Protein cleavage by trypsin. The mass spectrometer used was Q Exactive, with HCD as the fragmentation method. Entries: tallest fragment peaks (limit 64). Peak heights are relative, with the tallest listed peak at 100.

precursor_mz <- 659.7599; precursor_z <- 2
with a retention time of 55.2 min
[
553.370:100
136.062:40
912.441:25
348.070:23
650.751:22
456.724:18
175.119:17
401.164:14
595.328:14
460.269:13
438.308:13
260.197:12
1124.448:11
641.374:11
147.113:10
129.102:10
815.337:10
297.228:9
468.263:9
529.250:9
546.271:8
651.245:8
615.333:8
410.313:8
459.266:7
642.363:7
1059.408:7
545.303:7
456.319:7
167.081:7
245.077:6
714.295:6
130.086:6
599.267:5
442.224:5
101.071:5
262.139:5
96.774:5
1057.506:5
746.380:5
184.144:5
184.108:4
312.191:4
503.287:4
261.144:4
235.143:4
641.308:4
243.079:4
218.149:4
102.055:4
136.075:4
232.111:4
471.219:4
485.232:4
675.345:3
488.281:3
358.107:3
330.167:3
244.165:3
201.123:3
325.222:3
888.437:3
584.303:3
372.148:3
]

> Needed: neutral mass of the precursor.
Taking the proton mass 1.00728 off the m/z and then multiplying by 2 gives 1317.505 Da.

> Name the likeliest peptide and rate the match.
  QMDETDSSYDK (confident, 99%)

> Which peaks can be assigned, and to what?
650.751 = prec-H2O++, 147.113 = y1, 129.102 = y1-H2O, 815.337 = y7, 651.245 = prec-NH3++, 1059.408 = y9, 714.295 = y6, 130.086 = y1-NH3, 599.267 = y5, 101.071 = a1, 262.139 = y2, 243.079 = b2-NH3, 102.055 = immonium E, 136.075 = immonium Y, 232.111 = a2, 358.107 = b3-NH3

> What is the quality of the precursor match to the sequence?
The error is +1.6 ppm relative to the theoretical m/z of 659.7588.

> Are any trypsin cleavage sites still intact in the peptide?
No, none.

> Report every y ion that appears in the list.
y1, y2, y5, y6, y7 and y9.

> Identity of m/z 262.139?
m/z 262.139 is labelled y2, which refers to the last 2 residues (DK), charge 1+.